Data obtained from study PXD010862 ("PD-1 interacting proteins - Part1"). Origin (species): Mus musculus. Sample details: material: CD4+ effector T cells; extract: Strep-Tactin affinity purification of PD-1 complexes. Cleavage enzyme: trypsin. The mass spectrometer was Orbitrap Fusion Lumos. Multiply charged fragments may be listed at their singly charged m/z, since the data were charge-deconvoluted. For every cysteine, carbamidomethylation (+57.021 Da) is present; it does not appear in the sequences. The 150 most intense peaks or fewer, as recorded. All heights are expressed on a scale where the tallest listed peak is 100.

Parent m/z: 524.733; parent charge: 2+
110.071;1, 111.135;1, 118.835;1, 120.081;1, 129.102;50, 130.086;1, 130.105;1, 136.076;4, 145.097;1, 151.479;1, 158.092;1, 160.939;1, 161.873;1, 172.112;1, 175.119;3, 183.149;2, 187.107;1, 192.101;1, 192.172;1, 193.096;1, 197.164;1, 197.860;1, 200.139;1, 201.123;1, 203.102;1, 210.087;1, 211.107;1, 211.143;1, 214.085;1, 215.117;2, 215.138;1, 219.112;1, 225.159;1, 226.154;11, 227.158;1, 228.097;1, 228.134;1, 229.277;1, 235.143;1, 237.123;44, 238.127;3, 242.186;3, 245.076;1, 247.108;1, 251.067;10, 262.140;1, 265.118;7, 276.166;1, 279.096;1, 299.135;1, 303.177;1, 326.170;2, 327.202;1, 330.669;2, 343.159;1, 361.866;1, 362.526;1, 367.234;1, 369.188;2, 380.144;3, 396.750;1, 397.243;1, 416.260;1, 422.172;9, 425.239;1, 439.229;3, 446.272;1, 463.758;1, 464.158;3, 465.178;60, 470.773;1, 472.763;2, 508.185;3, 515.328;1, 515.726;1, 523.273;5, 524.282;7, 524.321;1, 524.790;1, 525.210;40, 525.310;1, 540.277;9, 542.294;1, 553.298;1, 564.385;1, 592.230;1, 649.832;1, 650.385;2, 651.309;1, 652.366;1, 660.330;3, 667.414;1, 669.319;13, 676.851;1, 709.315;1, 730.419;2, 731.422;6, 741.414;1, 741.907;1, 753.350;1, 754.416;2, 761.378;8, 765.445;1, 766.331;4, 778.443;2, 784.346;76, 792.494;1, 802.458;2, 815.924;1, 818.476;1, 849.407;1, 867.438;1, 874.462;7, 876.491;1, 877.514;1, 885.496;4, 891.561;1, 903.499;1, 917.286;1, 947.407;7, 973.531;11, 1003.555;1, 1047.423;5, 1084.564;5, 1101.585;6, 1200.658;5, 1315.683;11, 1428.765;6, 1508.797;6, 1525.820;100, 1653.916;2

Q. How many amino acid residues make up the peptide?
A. Residue count: 8.

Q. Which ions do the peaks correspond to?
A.
y6: 784.346
a2: 237.123
y5: 669.319
y4: 540.277
y7: 947.407
b2: 265.118
y6-18: 766.331
immonium Y: 136.076
a2+i: 238.127
y1: 175.119
y3: 439.229
b3: 380.144
p-18^2: 515.726
y2: 276.166
y5-18: 651.309
b2-18: 247.108
y1-17: 158.092

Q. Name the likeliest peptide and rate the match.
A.
1. TYDETYTR | very high, 99%

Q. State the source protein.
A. Protein phosphatase 1 regulatory subunit 12A (Ppp1r12a, Q9DBR7), residues 759 to 766.